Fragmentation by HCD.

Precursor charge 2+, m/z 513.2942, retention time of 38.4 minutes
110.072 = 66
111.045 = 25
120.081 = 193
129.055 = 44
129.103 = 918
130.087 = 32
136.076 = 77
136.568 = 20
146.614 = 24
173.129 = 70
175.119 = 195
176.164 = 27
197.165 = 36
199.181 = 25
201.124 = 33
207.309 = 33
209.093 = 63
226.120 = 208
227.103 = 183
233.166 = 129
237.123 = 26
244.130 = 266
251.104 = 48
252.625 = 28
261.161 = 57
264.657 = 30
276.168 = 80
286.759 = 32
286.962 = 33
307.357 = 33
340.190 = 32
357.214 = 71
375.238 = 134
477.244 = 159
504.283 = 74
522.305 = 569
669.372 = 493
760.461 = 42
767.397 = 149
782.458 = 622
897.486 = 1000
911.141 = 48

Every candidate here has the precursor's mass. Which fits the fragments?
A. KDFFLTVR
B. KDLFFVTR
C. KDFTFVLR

Answer: B (KDLFFVTR). Matching b and y ions: 5 for A, 10 for B and 4 for C.

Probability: 99%
Ion assignments:
120.081 → imm. F
173.129 → VT-CO internal
175.119 → y1+
201.124 → VT internal
226.120 → b2-H2O+
227.103 → b2-NH3+
233.166 → LF-CO internal
244.130 → b2+
261.161 → LF internal
276.168 → y2+
340.190 → b3-NH3+
357.214 → b3+
375.238 → y3+
504.283 → b4+
522.305 → y4+
669.372 → y5+
782.458 → y6+
897.486 → y7+